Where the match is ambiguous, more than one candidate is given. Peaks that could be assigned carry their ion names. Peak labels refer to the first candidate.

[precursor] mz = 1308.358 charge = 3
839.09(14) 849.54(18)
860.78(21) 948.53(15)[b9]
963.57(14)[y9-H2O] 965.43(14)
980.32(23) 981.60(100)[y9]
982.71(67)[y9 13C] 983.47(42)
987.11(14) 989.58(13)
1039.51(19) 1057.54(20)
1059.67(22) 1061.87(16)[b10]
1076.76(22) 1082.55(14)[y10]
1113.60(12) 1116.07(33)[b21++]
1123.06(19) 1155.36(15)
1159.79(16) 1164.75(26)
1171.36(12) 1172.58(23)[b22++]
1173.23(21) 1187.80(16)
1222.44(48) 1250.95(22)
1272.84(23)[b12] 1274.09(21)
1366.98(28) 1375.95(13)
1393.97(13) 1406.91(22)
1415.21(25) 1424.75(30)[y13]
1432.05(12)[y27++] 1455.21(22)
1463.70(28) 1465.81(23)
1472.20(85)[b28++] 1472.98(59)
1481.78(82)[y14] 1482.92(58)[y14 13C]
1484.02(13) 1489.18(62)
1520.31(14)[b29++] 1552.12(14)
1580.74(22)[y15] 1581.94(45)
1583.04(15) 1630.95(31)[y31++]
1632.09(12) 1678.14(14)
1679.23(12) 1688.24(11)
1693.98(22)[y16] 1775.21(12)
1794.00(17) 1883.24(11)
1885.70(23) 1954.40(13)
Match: VLSHILGVELPNPSMIDESVVIVGNDLTPSDTAQLNK(+8.01), probability 90%
Modifications: a heavy SILAC label on K37
Calculated monoisotopic mass: 3922.0489 Da
Bond coverage: 11 of 36
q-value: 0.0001
Measured neutral mass: 3922.052 Da
Residues whose order the peaks leave open: V1-L6, G7-E9, P11-N12, P13-V21, N25-L27, S30-K37

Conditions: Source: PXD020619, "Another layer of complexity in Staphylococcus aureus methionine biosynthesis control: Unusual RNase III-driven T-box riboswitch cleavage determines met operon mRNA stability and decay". The sample derives from Staphylococcus aureus subsp. aureus str. Newman. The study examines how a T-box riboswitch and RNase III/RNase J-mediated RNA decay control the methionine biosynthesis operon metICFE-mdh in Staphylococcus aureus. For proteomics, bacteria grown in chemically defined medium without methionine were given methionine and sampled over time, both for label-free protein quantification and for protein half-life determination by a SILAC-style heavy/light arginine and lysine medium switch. Enzymatic digestion was performed using trypsin. Fragmentation type: CID. Fragment masses are of low resolution, good to about 0.5 m/z.